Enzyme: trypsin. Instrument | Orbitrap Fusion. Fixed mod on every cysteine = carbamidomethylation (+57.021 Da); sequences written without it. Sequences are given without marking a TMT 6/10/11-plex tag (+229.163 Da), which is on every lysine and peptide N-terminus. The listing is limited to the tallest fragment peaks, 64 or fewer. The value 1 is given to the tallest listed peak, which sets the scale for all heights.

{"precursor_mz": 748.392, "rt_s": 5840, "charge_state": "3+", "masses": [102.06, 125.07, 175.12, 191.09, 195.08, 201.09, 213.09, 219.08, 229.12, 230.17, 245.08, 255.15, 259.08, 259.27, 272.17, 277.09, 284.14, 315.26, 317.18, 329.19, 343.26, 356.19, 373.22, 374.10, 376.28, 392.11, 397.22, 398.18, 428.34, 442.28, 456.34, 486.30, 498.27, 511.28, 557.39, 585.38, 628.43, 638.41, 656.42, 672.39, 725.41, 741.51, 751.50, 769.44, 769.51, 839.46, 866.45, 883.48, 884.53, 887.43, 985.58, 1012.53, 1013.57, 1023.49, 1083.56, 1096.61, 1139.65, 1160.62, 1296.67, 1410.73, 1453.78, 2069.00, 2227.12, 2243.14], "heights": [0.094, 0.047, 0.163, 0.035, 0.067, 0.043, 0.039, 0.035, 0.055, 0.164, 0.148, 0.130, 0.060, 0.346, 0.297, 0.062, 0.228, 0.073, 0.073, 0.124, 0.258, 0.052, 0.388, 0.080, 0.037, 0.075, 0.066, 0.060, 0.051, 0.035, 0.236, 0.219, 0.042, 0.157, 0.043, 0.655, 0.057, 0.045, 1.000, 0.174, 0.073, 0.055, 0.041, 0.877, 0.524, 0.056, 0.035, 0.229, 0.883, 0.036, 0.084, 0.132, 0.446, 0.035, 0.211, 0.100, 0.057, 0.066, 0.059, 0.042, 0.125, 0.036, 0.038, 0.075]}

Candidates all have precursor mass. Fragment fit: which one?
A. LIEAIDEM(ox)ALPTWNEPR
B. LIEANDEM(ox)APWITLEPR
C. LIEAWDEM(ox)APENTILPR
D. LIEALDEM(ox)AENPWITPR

D (LIEALDEM(ox)AENPWITPR). Match counts for b and y ions: 12 for A, 6 for B, 6 for C and 17 for D.

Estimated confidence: very strong, 99%
Matched peaks: 175.12 y1 | 272.17 y2 | 373.22 y3 | 486.30 y4 | 672.39 y5 | 769.44 y6 | 883.48 y7 | 1012.53 y8 | 1083.56 y9 | 343.26 b1 | 456.34 b2 | 585.38 b3 | 656.42 b4 | 769.51 b5 | 884.53 b6 | 1013.57 b7 | 1160.62 b8 | 255.15 y2-NH3 | 356.19 y3-NH3 | 866.45 y7-NH3 | 638.41 b4-H2O | 751.50 b5-H2O | 1096.61 b8-CH4SO | 1410.73 b11-CH4SO | 315.26 a1 | 428.34 a2 | 557.39 a3 | 628.43 a4 | 741.51 a5 | 985.58 a7 | 191.09 internal M(ox)A-CO | 201.09 internal EA | 219.08 internal M(ox)A | 229.12 internal LD | 245.08 internal DE | 259.08 internal EM(ox)-H2O | 277.09 internal EM(ox) | 284.14 internal PW | 374.10 internal DEM(ox)-H2O | 392.11 internal DEM(ox) | 397.22 internal PWI | 398.18 internal NPW | 498.27 internal PWIT | 102.06 imm E | 230.17 cleaved tag